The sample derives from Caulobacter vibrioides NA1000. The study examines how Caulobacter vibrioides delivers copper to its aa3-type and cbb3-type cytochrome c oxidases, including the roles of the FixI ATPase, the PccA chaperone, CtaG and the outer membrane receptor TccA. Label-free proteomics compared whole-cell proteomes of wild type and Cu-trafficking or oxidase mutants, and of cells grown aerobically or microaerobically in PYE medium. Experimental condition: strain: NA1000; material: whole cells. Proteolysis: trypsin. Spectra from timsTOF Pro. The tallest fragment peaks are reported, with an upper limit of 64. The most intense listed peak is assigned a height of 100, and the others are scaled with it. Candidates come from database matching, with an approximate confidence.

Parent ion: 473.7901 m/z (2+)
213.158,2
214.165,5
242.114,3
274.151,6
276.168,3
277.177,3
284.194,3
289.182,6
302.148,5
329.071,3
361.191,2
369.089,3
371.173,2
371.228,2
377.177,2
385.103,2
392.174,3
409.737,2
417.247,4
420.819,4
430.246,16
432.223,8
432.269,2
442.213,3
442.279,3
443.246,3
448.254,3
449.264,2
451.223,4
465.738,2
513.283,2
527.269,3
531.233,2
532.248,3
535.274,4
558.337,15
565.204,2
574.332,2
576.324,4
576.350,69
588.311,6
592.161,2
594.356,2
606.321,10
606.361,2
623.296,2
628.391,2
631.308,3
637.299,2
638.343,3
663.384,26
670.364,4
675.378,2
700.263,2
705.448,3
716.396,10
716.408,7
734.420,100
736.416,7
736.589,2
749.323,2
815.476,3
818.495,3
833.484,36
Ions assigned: 576.350 [y5], 663.384 [y6], 734.420 [y7], 833.484 [y8], 417.247 [y8++], 213.158 [b2], 284.194 [b3], 371.228 [b4], 716.408 [y7-H2O], 815.476 [y8-H2O], 242.114 [internal-SPG], 276.168 [internal-FK], 302.148 [internal-PGF], 430.246 [internal-PGFK]
Putative peptide: IVASPGFKK, probability 0.99
Modified residues: none
Elemental formula: C45H75N11O11
Theoretical neutral mass: 945.5648 Da
Matched intensity: 61%
Source protein: Aminoacyl-histidine dipeptidase (CCNA_03127, A0A0H3CE08)
Protein positions: 36-44
Protein's organism: Caulobacter vibrioides
Neutral mass: 945.566 Da